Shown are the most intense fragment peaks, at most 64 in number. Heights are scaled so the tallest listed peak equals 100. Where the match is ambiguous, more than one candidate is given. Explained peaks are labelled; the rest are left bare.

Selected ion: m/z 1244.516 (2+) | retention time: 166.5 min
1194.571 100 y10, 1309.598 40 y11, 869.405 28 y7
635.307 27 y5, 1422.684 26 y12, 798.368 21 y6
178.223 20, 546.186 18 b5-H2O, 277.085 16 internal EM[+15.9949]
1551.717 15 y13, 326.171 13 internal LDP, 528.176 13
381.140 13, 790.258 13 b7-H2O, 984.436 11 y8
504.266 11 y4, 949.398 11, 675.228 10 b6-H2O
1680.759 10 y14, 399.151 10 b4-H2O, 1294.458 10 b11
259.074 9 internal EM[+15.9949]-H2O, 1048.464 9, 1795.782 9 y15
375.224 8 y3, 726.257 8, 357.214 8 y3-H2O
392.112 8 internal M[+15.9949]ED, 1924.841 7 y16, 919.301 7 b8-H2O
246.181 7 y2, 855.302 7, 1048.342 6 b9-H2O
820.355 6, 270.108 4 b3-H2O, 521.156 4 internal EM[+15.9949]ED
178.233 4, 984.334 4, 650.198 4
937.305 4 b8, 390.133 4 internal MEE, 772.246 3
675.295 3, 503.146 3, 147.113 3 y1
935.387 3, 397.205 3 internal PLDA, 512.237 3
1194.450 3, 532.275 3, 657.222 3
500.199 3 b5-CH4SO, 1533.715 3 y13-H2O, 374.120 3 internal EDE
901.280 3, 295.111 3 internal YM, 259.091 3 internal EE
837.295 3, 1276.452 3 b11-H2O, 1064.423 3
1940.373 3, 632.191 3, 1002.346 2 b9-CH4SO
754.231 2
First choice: EGTEM[+15.9949]EDEELDPLDAYMEEVK
Confidence: secure
Not ruled out: none close
Cleavages seen: 15 of 20 | Source protein: Probable ATP-dependent RNA helicase DDX46 (Ddx46, Q569Z5) | Organism: Mus musculus | Order not fixed by the main ion series: E1-M5, P12-L13

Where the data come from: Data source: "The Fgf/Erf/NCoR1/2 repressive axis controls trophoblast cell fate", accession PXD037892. Organism: Mus musculus. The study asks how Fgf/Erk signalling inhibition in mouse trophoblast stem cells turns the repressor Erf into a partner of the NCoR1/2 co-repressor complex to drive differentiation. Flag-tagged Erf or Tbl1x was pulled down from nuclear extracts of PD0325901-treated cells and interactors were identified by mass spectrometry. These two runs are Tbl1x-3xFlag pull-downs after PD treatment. Sample details: strain: TSGFP trophoblast stem cell line; material: trophoblast stem cells; genotype: Tbl1x-3xFlag overexpression; treatment: PD0325901; dose: 3 µM; extract: anti-FLAG co-immunoprecipitation of nuclear extract, on-bead digest; method: Orbitrap Fusion Lumos. Proteins were cut into peptides with trypsin. The technique used to fragment the peptides was HCD.